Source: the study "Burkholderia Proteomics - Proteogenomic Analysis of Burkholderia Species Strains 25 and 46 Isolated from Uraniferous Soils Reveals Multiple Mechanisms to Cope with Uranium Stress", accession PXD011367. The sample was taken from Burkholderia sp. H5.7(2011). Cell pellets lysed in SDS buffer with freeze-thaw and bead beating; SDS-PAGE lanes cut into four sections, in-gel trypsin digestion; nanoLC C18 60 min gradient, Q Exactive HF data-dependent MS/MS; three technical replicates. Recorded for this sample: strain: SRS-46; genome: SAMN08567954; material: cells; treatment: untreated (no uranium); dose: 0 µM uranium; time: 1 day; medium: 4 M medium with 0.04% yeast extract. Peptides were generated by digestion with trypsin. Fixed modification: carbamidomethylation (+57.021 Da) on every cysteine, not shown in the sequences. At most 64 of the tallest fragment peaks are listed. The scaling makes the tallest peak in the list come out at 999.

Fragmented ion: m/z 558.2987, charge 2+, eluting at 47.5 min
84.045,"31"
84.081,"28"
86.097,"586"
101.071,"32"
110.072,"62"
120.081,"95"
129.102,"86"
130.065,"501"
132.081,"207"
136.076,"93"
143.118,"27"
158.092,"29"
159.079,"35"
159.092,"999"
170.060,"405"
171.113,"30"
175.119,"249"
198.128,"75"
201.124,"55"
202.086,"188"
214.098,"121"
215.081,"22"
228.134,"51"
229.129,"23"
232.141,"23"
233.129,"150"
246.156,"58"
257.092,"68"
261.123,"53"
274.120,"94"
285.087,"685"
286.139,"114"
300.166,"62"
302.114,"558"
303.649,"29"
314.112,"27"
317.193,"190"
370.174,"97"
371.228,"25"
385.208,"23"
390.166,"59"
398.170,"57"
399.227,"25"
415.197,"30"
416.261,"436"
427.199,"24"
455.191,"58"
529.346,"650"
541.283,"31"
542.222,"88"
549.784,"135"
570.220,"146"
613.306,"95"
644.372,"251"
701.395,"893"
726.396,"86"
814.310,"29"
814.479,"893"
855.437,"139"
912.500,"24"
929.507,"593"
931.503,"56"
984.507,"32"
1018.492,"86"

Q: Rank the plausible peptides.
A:
- WDLGDIVAAR (confidence 99%)

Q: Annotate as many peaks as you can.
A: 86.10: immonium L/I; 143.12: internal LG-CO; 158.09: y1-NH3+; 159.09: immonium W; 171.11: internal LG; 175.12: y1+; 229.13: y2-NH3+; 246.16: y2+; 274.12: a2+; 286.14: internal DLG; 300.17: y3-NH3+; 302.11: b2+; 317.19: y3+; 385.21: internal GDIV; 399.23: y8-NH3++; 415.20: b3+; 416.26: y4+; 529.35: y5+; 549.78: precursor-NH3++; 644.37: y6+; 701.40: y7+; 814.48: y8+; 929.51: y9+

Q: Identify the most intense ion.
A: Ion: immonium W. m/z: 159.092. Corresponds to the immonium ion of tryptophan.

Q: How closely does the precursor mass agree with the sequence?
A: Taking 558.2958 as the calculated m/z, the error equals +5.1 ppm.

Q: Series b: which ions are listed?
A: b2 and b3.